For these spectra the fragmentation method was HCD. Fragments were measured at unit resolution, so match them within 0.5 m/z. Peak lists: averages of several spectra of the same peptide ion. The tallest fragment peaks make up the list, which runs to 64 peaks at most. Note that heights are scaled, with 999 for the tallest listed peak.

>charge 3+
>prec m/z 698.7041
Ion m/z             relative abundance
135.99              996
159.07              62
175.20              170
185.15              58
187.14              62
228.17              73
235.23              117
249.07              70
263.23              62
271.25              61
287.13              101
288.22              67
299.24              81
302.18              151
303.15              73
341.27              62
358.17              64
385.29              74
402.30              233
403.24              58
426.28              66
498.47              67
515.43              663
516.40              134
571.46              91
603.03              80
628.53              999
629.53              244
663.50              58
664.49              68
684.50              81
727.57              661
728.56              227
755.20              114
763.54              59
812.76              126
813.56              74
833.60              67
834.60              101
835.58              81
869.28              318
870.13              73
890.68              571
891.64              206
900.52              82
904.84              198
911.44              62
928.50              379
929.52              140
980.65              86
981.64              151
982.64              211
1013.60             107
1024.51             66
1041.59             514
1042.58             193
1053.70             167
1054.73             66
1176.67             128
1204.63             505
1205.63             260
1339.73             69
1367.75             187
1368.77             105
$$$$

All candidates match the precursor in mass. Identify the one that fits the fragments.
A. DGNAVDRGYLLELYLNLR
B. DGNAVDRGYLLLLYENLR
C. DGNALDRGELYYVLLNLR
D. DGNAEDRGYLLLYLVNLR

C, that is, DGNALDRGELYYVLLNLR.

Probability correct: 99%
Fragment ions:
y1	175.20
y3	402.30
y4	515.43
y5	628.53
y6	727.57
y7	890.68
y8	1053.70
y12++	755.20
y13++	812.76
y14++	869.28
y15++	904.84
b3	287.13
b4	358.17
b9	928.50
b10	1041.59
b11	1204.63
b11++	603.03
b12	1367.75
b12++	684.50
y2-NH3	271.25
y3-NH3	385.29
y4-NH3	498.47
b4-NH3	341.27
b9-NH3	911.44
b10-NH3	1024.51
imm. Y	135.99
y3 M+1	403.24
y4 M+1	516.40
y5 M+1	629.53
y6 M+1	728.56
y7 M+1	891.64
b9 M+1	929.52
b10 M+1	1042.58
y8 M+1	1054.73
b11 M+1	1205.63
b12 M+1	1368.77